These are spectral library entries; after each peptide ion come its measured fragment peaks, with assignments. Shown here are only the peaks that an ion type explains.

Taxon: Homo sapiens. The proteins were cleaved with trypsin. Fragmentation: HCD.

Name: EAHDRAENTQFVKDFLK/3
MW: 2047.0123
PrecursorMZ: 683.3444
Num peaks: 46
110.072 14 H immonium
120.081 30 F immonium
129.102 46 y1-H2O
130.086 36 y1-NH3
147.113 55 y1
173.092 13 a2
235.108 6 internal DF-CO
244.129 12 internal KD
260.196 19 y2
263.103 11 internal DF
320.134 11 b3-H2O
338.145 14 b3
396.175 14 b7-H2O 2+
407.266 39 y3
435.157 6 b4-H2O
448.766 16 y7 2+
453.197 41 b8-H2O 2+
462.202 17 b8 2+
503.723 42 b9-H2O 2+
503.788 7 y8-H2O 2+
504.286 23 y4-H2O
512.728 30 b9 2+
522.296 20 y4
567.751 42 b10-H2O 2+
576.756 32 b10 2+
616.654 20 y15 3+
616.987 29 y15 3+ M+1
641.782 15 b11-NH3 2+
650.286 14 b11 2+
650.389 34 y5
677.341 60 precursor-H2O 3+
677.676 100 precursor-NH3 3+
699.821 6 b12 2+
749.457 31 y6
798.427 6 y13 2+
809.357 6 b7
812.375 15 b14-H2O 2+
812.880 18 b14-NH3 2+
821.379 14 b14 2+
855.940 16 y14 2+
896.524 55 y7
905.382 6 b8-H2O
923.401 6 b8
924.475 11 y15 2+
1006.430 13 b9-H2O
1152.500 18 b10
Estimated confidence: very strong

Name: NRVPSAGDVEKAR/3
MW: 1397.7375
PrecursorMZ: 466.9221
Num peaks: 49
175.120 18 y1
179.117 3 y3-NH3 2+
187.630 3 y3 2+
201.124 4 internal VE-CO
229.119 3 internal VE
234.141 2 b4 2+
243.146 10 y4-H2O 2+
244.094 6 internal AGD
246.157 22 y2
252.151 4 y4 2+
254.126 13 b2-NH3
268.652 6 b5-H2O 2+
271.153 21 b2
277.657 4 b5 2+
301.686 39 y5 2+
304.171 8 b6-H2O 2+
313.176 5 b6 2+
341.687 8 b7 2+
342.227 6 a3
353.194 4 b3-NH3
359.200 14 y6 2+
370.221 43 b3
374.253 52 y3
387.710 29 y7 2+
399.201 8 b8 2+
423.230 13 y8 2+
428.180 12 internal PSAGD
460.920 13 precursor-H2O 3+
461.250 19 precursor-NH3 3+
485.285 9 y4-H2O
503.296 100 y4
515.271 11 y10 2+
526.316 5 a5
527.247 3 internal PSAGDV
536.297 28 b5-H2O
554.307 40 b5
564.810 3 y11 2+
597.349 10 a6
602.365 35 y5
625.345 20 b6
654.373 3 a7
682.366 16 b7
717.390 18 y6
756.404 3 y7-H2O
774.413 29 y7
797.393 69 b8
845.451 7 y8
896.464 5 b9
932.486 6 y9
Estimated confidence: very strong

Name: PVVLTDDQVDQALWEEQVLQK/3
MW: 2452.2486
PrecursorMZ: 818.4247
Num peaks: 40
101.071 34 Q immonium
129.102 14 y1-H2O
130.086 28 y1-NH3
147.113 43 y1
157.133 13 internal AL-CO
159.091 94 W immonium
169.133 32 a2
185.128 17 internal AL
187.108 24 internal VD-CO
197.128 64 b2
215.103 36 internal VD
242.150 17 internal LQ
244.092 50 internal DQ
257.160 17 y2-H2O
258.143 27 y2-NH3
275.171 29 y2
296.196 59 b3
315.129 14 internal DQA
316.127 19 internal WE
343.161 13 internal DQV
369.138 15 internal EEQ-H2O
387.150 12 internal EEQ
388.255 47 y3
409.280 31 b4
445.171 13 internal WEE
487.324 26 y4
510.329 18 b5
521.762 13 y8-NH3 2+
530.277 14 y8 2+
573.230 16 internal WEEQ
615.383 15 y5
740.383 23 b7
744.426 43 y6
868.440 61 b8
873.473 68 y7
967.510 39 b9
1059.546 100 y8
1082.533 27 b10
1172.630 30 y9
1281.628 23 b12
Estimated confidence: very strong